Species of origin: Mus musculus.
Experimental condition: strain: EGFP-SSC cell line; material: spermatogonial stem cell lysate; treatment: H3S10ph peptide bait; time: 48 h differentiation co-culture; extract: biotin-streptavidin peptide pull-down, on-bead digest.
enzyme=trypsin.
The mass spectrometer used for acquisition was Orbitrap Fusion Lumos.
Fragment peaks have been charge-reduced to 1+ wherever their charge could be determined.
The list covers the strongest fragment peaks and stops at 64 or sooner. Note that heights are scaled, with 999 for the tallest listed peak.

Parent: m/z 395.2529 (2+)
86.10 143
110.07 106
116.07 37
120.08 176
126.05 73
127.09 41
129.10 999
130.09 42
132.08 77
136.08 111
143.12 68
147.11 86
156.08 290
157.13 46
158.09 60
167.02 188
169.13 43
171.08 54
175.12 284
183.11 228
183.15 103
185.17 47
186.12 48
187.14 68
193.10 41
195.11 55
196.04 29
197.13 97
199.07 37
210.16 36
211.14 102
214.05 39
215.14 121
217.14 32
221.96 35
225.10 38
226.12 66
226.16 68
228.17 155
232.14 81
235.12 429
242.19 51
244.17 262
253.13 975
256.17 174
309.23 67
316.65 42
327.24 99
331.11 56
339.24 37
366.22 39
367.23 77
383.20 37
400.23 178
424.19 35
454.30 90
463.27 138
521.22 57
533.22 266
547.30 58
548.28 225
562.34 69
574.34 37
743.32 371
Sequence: VKVPLPH - 95%
Elemental formula: C38H64N10O8
Organism: Mus musculus
Precursor neutral mass: 788.491 Da
Order taken from the database: V1-K2
Annotation:
86.10 imm(L/I)
110.07 imm(H)
156.08 y1
210.16 b2-18
211.14 b2-17
228.17 b2
232.14 y4^2+
235.12 y2-18
253.13 y2
309.23 b3-18
327.24 b3
366.22 y3
463.27 y4
562.34 y5